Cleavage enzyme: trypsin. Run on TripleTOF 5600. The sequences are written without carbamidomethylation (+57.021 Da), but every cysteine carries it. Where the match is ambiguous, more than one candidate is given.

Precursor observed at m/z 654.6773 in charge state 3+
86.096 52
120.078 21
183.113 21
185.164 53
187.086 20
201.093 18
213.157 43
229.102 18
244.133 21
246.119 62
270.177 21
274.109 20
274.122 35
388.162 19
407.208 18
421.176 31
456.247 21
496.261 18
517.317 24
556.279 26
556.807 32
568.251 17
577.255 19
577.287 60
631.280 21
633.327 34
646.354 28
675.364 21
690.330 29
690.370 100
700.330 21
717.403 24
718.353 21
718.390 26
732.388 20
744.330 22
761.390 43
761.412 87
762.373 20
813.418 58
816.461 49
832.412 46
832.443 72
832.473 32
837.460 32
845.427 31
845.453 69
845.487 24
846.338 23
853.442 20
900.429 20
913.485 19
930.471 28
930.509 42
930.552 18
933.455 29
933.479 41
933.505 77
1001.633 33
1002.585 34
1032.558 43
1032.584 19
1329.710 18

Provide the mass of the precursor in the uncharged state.
It comes to 1961.010 Da, via (m/z − 1.00728) × 3.

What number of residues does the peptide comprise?
The peptide is 19 residues long.

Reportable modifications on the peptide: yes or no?
No, none.

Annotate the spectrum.
mz,ion
86.096,imm. L/I
120.078,imm. F
185.164,a(2)
213.157,b(2)
270.177,b(3)
421.176,internal-GFSE
577.287,y(5)
633.327,b(6)
690.370,y(6)
761.390,y(7)
813.418,b(8)-H2O
832.443,y(8)
930.509,b(9)
933.479,y(9)
1032.558,y(10)
1329.710,y(13)

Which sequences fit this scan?
VLGFSEPTVVTAALNCVGK - 0.99

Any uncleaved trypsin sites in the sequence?
None.

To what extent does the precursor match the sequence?
Taking 654.6837 as the calculated m/z, the error equals -9.7 ppm.